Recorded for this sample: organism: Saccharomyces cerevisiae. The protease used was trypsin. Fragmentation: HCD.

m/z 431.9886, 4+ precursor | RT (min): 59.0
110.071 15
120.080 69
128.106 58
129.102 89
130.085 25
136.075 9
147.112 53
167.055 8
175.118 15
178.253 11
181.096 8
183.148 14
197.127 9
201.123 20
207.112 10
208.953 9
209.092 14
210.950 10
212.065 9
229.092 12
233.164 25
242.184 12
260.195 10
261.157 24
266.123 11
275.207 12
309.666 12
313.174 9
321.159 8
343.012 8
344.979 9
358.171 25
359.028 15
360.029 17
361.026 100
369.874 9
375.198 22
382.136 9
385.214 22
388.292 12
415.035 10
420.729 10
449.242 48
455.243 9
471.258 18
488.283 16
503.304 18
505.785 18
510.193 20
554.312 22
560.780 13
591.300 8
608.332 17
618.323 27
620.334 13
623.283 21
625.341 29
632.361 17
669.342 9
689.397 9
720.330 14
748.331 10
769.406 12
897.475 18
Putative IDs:
1. FLKNDPLGAHEDIKK: 0.99
Precursor error: -0.2 ppm | Intensity explained: 50% | Bonds covered: 11 of 14 | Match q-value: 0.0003 | Observed mass: 1723.925 Da
Annotated peaks: immonium H at 110.071, immonium F at 120.080, y1-H2O at 129.102, y1-NH3 at 130.085, y1 at 147.112, a2 at 233.164, b2 at 261.157, int. GAH at 266.123, y2 at 275.207, b5(2+) at 309.666, int. KND at 358.171, y10(3+) at 369.874, int. HED at 382.136, y6(2+) at 385.214, y3 at 388.292, y7(2+) at 420.729, y8(2+) at 449.242, int. LKND at 471.258, b4 at 503.304, y9(2+) at 505.785, y10(2+) at 554.312, b5 at 618.323, y5 at 632.361, y6 at 769.406, y8 at 897.475